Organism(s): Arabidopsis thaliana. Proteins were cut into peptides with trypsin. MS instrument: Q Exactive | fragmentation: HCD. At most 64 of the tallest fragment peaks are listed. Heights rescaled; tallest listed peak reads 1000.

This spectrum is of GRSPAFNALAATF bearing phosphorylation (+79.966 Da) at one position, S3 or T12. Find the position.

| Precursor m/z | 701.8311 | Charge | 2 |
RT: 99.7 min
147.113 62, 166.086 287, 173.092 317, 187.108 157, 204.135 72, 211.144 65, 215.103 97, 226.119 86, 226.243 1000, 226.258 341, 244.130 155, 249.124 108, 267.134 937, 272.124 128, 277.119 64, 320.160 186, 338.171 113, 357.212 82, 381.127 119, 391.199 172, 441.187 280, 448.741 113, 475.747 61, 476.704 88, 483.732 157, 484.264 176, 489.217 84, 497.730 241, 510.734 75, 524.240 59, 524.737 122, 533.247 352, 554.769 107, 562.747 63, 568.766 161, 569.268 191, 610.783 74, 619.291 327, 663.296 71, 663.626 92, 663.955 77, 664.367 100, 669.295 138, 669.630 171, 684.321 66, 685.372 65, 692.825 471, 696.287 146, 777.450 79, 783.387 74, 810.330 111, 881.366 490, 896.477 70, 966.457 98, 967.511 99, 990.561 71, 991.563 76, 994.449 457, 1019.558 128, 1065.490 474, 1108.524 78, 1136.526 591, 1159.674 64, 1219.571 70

S3, not T12, is consistent with y2 at 267.134, b8 at 881.366 and b11 at 1136.526. GRS(ph)PAFNALAATF, with S3 as the site.

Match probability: 99%
Assignments:
- y2, 267.134
- b11, 1136.526
- b8, 881.366
- b10, 1065.490
- p-H2O++, 692.825
- b9, 994.449
- b10++, 533.247
- b12++, 619.291
- internal AT, 173.092
- y1, 166.086
- b8++, 441.187
- b9++, 497.730
- b11++ M+1, 569.268
- y3-H2O, 320.160
- b10-H3PO4++, 484.264
- y4-H2O, 391.199
- b11++, 568.766
- internal AAT, 244.130
- b6, 696.287
- b10-NH3++, 524.737
- b3, 381.127
- y3, 338.171
- b9-H3PO4++, 448.741
- b7, 810.330
- y2-H2O, 249.124
- b10-H3PO4, 967.511
- a9, 966.457
- internal AAT-H2O, 226.119
- b9-NH3++, 489.217
- internal LAAT, 357.212
- a11, 1108.524
- b12-NH3++, 610.783
- b8-H3PO4, 783.387
- b12-H2O, 1219.571
- b9-H3PO4, 896.477
- b10-H2O++, 524.240